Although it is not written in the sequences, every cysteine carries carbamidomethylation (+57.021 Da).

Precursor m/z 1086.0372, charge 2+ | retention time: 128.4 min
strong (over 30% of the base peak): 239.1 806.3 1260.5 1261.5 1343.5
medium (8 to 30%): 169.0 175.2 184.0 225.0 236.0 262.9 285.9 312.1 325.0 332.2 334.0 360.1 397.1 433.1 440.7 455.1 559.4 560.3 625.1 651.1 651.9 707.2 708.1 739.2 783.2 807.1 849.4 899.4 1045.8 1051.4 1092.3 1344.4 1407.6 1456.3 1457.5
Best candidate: AVDM[Oxidation]AFLM[Oxidation]PIEDVFSIQGR (99%)
PTMs: oxidation on M4 and oxidation on M8; Cleavages seen: 10 of 18; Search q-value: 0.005; Measured neutral mass: 2170.060 Da; Order not shown by the fragments: A1-D3, A5-F6, P9-D12, S15-I16, Q17-G18
Peak assignments: 175.2 y1, 360.1 y3, 560.3 y5, 707.2 y6, 806.3 y7, 1260.5 y11, 1407.6 y12, 285.9 b3, 433.1 b4, 651.1 b6, 455.1 y4-H2O, 807.1 y7 iso1, 1261.5 y11 iso1

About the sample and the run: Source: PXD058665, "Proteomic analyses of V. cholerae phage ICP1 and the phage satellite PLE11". The study covers Vibrio cholerae O1 biovar El Tor str. N16961 and Vibrio phage ICP1_2006_E. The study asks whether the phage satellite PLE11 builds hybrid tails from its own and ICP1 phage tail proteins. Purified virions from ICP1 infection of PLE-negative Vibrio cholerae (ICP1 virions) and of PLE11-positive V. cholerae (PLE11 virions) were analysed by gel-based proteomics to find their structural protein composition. Recorded for this sample: strain: ICP1_2006_Dha_E deltaCRISPR deltacas2-3; material: purified ICP1 virions; genotype: PLE-negative host; treatment: infection with ICP1_2006_Dha_E deltaCRISPR deltacas2-3 at MOI 2.5. Proteins were cut into peptides with trypsin. Setup: Orbitrap Fusion Lumos, HCD. Fragment masses are of low resolution, good to about 0.5 m/z.